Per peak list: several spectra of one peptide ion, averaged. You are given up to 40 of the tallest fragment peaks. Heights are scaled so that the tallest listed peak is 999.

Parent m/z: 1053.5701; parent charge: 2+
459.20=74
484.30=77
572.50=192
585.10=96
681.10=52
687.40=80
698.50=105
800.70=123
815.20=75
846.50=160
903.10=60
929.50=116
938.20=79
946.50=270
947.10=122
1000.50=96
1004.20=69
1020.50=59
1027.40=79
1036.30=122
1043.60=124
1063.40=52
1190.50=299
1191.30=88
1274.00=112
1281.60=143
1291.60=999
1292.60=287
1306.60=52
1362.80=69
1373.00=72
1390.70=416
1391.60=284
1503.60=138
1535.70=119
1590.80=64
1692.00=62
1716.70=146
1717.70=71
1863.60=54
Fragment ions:
ion	m/z
y4	459.20
y5 +L	572.50
y6 +D	687.40
y7 +I	800.70
y8 +E	929.50
y9 +N	1043.60
y10 +F	1190.50
y11 +T	1291.60
y12 +V	1390.70
y13 +L	1503.60
y14 +S	1590.80
y15 +T	1692.00
y15^2	846.50
y16^2 +L	903.10
y17^2 +S	946.50
y18^2 +D	1004.20
b8	815.20
b10 +TF	1063.40
b12 +NE	1306.60
b6-18	585.10
b7-18	698.50
b16-18	1716.70
y10 iso1	1191.30
y11 iso1	1292.60
y12 iso1	1391.60
Best match: VDSLTSLVTFNEIDLSKPK, very high
Modified residues: none
Formula: C94H156N22O32
Calculated mass: 2105.1256 Da
Intensity explained: 77%
Residues whose order the peaks leave open: S16-K19

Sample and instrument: The sample analysed here came from Schizosaccharomyces pombe. The fragmentation method was CID. Fragment masses are of low resolution, good to about 0.5 m/z.